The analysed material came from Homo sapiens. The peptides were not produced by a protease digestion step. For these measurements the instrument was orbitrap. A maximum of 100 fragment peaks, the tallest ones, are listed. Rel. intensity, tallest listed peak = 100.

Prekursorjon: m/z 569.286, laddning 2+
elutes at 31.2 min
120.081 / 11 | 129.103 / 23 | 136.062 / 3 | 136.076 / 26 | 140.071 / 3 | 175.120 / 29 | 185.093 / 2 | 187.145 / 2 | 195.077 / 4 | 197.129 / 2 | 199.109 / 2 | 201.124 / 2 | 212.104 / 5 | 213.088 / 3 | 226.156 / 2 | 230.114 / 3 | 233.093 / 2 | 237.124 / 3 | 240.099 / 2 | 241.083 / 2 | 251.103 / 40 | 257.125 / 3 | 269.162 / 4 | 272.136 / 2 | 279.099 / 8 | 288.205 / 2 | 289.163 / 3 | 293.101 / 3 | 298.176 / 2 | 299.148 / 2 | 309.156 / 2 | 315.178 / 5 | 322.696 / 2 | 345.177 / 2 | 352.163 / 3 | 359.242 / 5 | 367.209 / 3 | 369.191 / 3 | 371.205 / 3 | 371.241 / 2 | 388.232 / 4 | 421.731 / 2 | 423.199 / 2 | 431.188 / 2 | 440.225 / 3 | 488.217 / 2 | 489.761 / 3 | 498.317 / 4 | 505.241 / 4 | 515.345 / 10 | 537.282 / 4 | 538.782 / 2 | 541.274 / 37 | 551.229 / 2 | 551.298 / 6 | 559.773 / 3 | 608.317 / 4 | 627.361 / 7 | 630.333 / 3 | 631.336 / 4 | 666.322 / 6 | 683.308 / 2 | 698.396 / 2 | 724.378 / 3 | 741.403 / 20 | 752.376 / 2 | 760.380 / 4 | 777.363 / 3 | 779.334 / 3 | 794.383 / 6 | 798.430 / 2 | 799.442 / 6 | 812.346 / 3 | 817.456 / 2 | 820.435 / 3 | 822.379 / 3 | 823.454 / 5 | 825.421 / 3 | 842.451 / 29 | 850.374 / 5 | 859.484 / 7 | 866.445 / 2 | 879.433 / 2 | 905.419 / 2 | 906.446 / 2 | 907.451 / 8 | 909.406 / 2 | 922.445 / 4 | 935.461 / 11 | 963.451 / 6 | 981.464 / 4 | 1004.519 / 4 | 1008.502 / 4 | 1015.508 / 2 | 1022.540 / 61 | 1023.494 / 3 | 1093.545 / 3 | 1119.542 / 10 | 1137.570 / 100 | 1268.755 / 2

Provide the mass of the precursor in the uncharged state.
The m/z less the proton mass (1.00728), all multiplied by 2, is 1136.557 Da.

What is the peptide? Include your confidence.
DYTNERALR (99%)

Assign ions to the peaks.
136.076 [imm Y] | 175.120 [y1] | 251.103 [a2] | 279.099 [b2] | 288.205 [y2] | 322.696 [y5^2] | 359.242 [y3] | 371.205 [y6-NH3^2] | 421.731 [y7-NH3^2] | 498.317 [y4-NH3] | 515.345 [y4] | 627.361 [y5-NH3] | 741.403 [y6-NH3] | 779.334 [b6] | 822.379 [a7] | 842.451 [y7-NH3] | 850.374 [b7] | 859.484 [y7] | 935.461 [a8] | 963.451 [b8] | 1004.519 [y8-H2O] | 1022.540 [y8] | 1137.570 [prec]

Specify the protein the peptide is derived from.
DNA-directed RNA polymerase II subunit RPB1 (POLR2A, P24928), residues 923 to 931.

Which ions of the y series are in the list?
y1, y2, y3, y4, y5, y7 and y8.